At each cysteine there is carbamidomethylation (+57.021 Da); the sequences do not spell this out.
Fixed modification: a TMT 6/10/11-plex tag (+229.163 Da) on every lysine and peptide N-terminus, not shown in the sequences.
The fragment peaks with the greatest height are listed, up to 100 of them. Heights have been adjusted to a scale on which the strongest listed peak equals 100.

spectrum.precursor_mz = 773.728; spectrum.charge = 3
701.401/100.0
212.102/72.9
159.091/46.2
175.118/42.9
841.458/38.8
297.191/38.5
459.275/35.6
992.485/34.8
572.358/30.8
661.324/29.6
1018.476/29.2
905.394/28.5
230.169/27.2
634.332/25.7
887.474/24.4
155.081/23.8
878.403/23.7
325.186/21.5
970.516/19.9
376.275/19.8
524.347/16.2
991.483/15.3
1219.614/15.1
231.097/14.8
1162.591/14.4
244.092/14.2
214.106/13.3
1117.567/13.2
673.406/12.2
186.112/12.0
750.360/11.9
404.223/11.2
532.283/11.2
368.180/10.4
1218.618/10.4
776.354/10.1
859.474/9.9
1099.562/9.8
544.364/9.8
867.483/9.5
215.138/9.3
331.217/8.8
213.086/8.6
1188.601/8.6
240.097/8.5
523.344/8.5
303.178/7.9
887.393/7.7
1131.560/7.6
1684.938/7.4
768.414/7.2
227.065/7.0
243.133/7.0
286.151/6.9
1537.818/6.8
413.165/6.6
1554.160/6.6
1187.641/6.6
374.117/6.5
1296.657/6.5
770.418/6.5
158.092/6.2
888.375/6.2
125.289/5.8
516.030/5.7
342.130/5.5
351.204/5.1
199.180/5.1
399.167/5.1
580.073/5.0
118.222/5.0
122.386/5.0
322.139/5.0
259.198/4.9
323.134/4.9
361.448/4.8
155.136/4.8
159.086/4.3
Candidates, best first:
  TQLEWTEAILEDEQTQR, 99%
Mods: only the fixed ones | Formula: C97[13C]4H160N25[15N]O36 | From protein: Ribosome-binding protein 1 (RRBP1, Q9P2E9) | Residues: 1292-1308 | Organism: Homo sapiens | Neutral mass: 2318.162 Da | Stretches of unproven order: T6-E7
Peaks accounted for:
y1	175.118
y2	303.178
y3	404.223
y4	532.283
y5	661.324
y6	776.354
y7	905.394
y8	1018.476
y9	1131.560
b1	331.217
b2	459.275
b3	572.358
b4	701.401
b5	887.474
b7	1117.567
b8	1188.601
y1-NH3	158.092
y2-NH3	286.151
b6-H2O	970.516
b7-H2O	1099.562
a3	544.364
a4	673.406
internal-TE-H2O	213.086
internal-LE-CO	215.138
internal-TE	231.097
internal-LE	243.133
internal-EDE	374.117
Imm-W	159.091
tag ion	230.169

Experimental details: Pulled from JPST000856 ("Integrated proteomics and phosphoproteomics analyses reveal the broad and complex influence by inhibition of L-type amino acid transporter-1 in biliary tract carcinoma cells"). Source species: Homo sapiens. Experimental condition: strain: KKU-213; material: biliary tract cancer cells; extract: whole proteome. The protease used was trypsin. The instrument was Q Exactive.